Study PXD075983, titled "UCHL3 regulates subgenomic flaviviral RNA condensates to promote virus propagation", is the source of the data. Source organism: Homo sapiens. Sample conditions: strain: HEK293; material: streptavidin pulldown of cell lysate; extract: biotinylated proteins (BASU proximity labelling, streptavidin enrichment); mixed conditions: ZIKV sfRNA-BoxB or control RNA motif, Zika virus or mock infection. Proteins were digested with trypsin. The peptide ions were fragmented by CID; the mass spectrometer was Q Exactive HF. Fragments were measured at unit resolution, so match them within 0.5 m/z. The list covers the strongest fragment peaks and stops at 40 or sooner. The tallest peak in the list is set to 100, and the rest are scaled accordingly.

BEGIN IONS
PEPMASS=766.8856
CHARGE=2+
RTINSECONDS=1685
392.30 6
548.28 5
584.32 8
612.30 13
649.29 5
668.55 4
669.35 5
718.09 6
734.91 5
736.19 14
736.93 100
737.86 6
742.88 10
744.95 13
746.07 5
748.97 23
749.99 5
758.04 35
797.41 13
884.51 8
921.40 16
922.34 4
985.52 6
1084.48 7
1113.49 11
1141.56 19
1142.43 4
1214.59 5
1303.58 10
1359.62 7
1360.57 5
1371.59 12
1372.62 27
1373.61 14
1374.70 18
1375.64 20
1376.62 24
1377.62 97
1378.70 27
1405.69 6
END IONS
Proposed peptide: [TMTpro]-SGYGQSTQTGSR, 99%
PTMs: a TMTpro tag on the N-terminus | Molecular formula: C56[13C]7H102N18[15N]2O24 | Mass error: +1.0 ppm | Bonds covered: 9 of 11 | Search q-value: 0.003 | Organism: Homo sapiens | Neutral mass: 1531.757 Da | Cleavage: one end was not made by the enzyme
Assigned peaks: 758.04 precursor-H2O 2+, 1141.56 y11, 921.40 y9, 736.19 y7, 612.30 b3, 797.41 b5, 1113.49 b8, 584.32 a3, 884.51 b6, 1084.48 y10, 392.30 b1, 985.52 b7, 649.29 y6, 669.35 b4, 548.28 y5, 1214.59 b9, 922.34 y9 iso1, 1142.43 y11 iso1